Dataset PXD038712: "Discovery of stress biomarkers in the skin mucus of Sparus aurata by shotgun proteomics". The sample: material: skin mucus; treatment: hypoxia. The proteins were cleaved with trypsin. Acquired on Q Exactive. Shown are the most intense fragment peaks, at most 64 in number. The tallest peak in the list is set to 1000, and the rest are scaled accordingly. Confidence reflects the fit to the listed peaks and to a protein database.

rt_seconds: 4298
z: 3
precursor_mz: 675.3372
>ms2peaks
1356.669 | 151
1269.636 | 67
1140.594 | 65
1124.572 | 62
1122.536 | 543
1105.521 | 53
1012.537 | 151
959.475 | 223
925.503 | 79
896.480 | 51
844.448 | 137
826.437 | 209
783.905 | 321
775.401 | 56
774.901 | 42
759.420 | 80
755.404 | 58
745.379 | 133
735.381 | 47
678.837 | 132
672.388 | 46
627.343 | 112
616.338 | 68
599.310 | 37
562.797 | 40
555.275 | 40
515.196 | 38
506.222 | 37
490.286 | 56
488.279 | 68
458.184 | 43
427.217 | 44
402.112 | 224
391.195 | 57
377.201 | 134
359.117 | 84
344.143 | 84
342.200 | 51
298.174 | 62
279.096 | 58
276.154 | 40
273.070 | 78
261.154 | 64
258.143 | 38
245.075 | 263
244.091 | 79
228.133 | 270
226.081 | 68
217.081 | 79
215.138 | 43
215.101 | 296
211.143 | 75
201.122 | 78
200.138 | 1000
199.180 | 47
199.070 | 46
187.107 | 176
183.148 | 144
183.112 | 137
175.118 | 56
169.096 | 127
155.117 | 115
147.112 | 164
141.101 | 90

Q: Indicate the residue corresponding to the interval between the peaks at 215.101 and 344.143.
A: The gap comes to 129.042. The residue that fits is glutamate (E), residue mass 129.043.

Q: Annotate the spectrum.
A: y1 +K (147.11) | y2 +E (276.15) | y3 +T (377.20) | y4 +I (490.29) | y5 +H (627.34) | y6 +Q (755.40) | y7 +A (826.44) | y8 +V (925.50) | y9 +S (1012.54) | y10 +Q (1140.59) | y11 +E (1269.64) | y12 +S (1356.67) | y12++ (678.84) | y13++ +L (735.38) | y14++ +P (783.91) | b2 +VD (215.10) | b3 +E (344.14) | b4 +N (458.18) | y2-H2O (258.14) | y14-H2O++ (774.90) | a2 (187.11) | internal PLS (298.17) | internal DEN (359.12) | internal PLSE (427.22) | internal PLSEQ (555.28) | y14-H2O++ iso1 (775.40)

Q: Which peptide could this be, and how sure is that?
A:
- VDENPLSEQSVAQHITEK, very high

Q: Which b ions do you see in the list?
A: b2, b3 and b4.

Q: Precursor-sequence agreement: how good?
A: Against the calculated m/z of 675.3359, the error is +2.0 ppm.